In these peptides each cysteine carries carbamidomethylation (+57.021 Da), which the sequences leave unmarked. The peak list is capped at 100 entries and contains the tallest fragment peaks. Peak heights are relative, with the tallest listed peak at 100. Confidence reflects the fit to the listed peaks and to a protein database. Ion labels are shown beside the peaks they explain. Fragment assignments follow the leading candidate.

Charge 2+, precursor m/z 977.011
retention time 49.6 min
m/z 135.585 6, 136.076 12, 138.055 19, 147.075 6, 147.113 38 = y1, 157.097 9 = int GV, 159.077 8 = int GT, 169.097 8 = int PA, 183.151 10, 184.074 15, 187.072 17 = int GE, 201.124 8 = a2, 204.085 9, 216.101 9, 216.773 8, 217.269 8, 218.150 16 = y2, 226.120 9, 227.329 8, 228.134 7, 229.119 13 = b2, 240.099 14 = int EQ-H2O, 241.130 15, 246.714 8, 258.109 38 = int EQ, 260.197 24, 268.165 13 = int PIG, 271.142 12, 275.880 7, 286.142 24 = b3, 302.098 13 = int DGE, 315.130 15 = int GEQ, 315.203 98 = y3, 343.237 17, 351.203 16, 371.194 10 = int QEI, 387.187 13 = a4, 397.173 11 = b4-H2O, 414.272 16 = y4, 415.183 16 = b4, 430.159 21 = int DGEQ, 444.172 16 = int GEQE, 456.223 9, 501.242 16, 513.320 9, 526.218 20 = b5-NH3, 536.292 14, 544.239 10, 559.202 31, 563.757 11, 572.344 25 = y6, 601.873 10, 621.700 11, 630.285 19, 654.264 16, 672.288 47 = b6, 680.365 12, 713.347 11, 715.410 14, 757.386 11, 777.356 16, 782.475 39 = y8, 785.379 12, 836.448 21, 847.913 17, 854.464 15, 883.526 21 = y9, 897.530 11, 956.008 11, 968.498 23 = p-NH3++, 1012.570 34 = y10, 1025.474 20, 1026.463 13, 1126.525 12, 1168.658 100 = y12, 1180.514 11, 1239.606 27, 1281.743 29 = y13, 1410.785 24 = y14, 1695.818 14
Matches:
1) LDGEQEIGVETPIGTVPAK, almost certain, 99%
PTMs: none | Molecular formula: C85H141N21O31 | Intensity explained: 56%

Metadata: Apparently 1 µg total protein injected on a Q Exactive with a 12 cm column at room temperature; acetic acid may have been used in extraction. Digestion was done with trypsin. Method used for fragmentation: HCD.